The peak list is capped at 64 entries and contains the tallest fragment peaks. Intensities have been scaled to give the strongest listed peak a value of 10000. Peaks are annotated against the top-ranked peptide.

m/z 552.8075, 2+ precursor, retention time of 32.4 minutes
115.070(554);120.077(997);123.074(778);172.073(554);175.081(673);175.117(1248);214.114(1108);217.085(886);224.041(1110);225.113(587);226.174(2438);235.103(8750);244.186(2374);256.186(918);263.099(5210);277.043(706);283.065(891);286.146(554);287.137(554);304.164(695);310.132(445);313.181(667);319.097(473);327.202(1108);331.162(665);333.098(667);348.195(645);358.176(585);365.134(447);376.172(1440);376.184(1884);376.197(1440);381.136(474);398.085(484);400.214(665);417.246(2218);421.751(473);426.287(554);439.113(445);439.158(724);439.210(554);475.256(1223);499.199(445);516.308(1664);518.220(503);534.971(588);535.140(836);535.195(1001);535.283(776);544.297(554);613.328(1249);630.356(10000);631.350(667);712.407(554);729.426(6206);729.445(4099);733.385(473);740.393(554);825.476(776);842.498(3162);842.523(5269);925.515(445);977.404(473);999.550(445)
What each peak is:
175.12 → y1
235.10 → a2
263.10 → b2
286.15 → y2-H2O
287.14 → y2-NH3
304.16 → y2
327.20 → int. LVN
348.20 → a3
358.18 → b3-H2O
376.18 → b3
400.21 → y3-NH3
417.25 → y3
421.75 → y7++
475.26 → b4
516.31 → y4
544.30 → precursor-NH3++
613.33 → y5-NH3
630.36 → y5
712.41 → y6-NH3
729.43 → y6
825.48 → y7-NH3
842.50 → y7
Top hit: DFLVNVLER, 99%
Chemical formula: C50H81N13O15
Calculated mass: 1103.5975 Da
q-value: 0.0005
From protein: Collagen alpha-3(VI) chain (Col6a3, E9PWQ3)
Protein positions: 262-270
Organism: Mus musculus

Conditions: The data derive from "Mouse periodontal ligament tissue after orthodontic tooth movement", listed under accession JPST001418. Origin (species): Mus musculus. The study profiles the extracellular matrix proteome of mouse molar periodontal ligament and how it changes under mechanical loading. Orthodontic tooth movement was induced with a coil spring for 14 days, the contralateral molar served as control, and the mesial (compression) and distal (tension) sides of the ligament were laser-microdissected and analysed separately. Experimental condition: strain: C57BL/6J; material: periodontal ligament, mesial side (compression); treatment: orthodontic tooth movement (Ni-Ti coil spring, 25 gf); time: 14 days. Proteins were proteolysed with trypsin. The peptides were measured on TripleTOF 5600.